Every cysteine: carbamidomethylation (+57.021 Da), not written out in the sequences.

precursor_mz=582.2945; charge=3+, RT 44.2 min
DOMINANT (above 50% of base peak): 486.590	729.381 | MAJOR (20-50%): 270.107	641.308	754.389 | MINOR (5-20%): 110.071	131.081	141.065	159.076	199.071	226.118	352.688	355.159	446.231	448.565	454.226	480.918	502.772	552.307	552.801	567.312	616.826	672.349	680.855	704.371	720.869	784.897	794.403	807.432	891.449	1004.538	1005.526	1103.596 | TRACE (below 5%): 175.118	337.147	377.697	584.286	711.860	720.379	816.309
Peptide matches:
  ASEPQEVLHIGSAHNR (almost certain)
Elemental formula: C73H117N25O25
Theoretical neutral mass: 1743.8652 Da
Mass error: -2.0 ppm
Protein: PDZ and LIM domain protein 1 (PDLIM1, O00151)
Position in protein: 107-122
Species: Homo sapiens
Peptide ends: one end was not made by the enzyme
Stretches of unproven order: A1-S2, S12-N15
Peak identities: 729.381 y(13)++; 486.590 y(13)+++; 641.308 y(6); 270.107 b(3)-H2O; 754.389 y(7); 891.449 y(8); 616.826 y(11)++; 141.065 b(2)-H2O; 159.076 b(2); 680.855 y(12)++; 1004.538 y(9); 672.349 y(12)-NH3++; 226.118 internal PQ; 784.897 y(14)-H2O++; 355.159 internal EPQ; 704.371 internal PQEVLH; 454.226 internal PQEV; 131.081 a(2); 446.231 y(8)++; 502.772 y(9)++; 110.071 imm(H); 552.307 y(10)++; 567.312 internal PQEVL; 720.869 y(13)-NH3++; 1103.596 y(10); 175.118 y(1); 337.147 internal EPQ-H2O; 377.697 y(7)++; 584.286 y(5); 720.379 y(13)-H2O++

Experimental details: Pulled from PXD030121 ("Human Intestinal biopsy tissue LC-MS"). The biological material was derived from Homo sapiens. Conditions of this sample: material: colon biopsy tissue; clinical group: severe ulcerative colitis; treatment: none (no infliximab history). Digestion enzyme: trypsin. The spectra come from Orbitrap Exploris 480, and fragmentation was by HCD.